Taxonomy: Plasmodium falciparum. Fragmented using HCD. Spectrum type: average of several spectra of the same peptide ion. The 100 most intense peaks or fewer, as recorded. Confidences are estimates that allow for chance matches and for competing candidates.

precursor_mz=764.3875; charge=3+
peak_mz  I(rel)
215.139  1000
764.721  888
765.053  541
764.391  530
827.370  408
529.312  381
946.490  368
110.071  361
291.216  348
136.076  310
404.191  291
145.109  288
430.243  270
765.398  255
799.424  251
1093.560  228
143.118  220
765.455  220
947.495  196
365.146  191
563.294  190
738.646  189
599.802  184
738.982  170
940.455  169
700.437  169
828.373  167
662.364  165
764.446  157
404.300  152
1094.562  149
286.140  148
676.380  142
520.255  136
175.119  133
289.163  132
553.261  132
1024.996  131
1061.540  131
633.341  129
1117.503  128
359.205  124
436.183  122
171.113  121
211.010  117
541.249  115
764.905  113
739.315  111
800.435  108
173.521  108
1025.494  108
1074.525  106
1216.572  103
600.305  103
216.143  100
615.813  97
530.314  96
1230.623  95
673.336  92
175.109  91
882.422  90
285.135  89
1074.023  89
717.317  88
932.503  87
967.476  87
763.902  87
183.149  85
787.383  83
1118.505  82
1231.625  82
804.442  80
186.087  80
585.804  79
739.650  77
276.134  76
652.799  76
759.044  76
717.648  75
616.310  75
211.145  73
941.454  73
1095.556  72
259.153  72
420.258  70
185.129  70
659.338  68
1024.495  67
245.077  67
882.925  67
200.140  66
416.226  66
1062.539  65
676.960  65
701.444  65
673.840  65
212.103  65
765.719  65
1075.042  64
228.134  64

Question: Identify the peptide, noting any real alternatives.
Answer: [iTRAQ4plex]-VDAVFQQEHFFHVFSGPR
Posterior probability: 0.99

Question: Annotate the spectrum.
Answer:
m/z 110.071: H immonium
m/z 145.109: intact tag
m/z 175.119: y(1)
m/z 286.140: int(DAV)
m/z 359.205: b(2)
m/z 404.191: int(FQQ)
m/z 416.226: y(4)
m/z 430.243: b(3)
m/z 529.312: b(4)
m/z 530.314: b(4) 13C
m/z 563.294: y(5)
m/z 599.802: b(9)²⁺
m/z 600.305: b(9)²⁺ 13C
m/z 615.813: y(10)²⁺
m/z 616.310: y(10)²⁺ 13C
m/z 662.364: y(6)
m/z 673.336: b(10)²⁺
m/z 673.840: b(10)²⁺ 13C
m/z 676.380: b(5)
m/z 764.391: precursor³⁺
m/z 764.721: precursor³⁺ 13C
m/z 765.053: precursor³⁺ 13C2
m/z 765.398: precursor³⁺ 13C3
m/z 799.424: y(7)
m/z 800.435: y(7) 13C
m/z 804.442: b(6)
m/z 932.503: b(7)
m/z 946.490: y(8)
m/z 947.495: y(8) 13C
m/z 1024.495: y(17)²⁺
m/z 1024.996: y(17)²⁺ 13C
m/z 1025.494: y(17)²⁺ 13C2
m/z 1061.540: b(8)
m/z 1062.539: b(8) 13C
m/z 1093.560: y(9)
m/z 1094.562: y(9) 13C
m/z 1095.556: y(9) 13C2
m/z 1230.623: y(10)
m/z 1231.625: y(10) 13C

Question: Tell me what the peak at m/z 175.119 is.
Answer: The ion y(1) gives the peak at m/z 175.119; it corresponds to the last residue (R), charge 1+.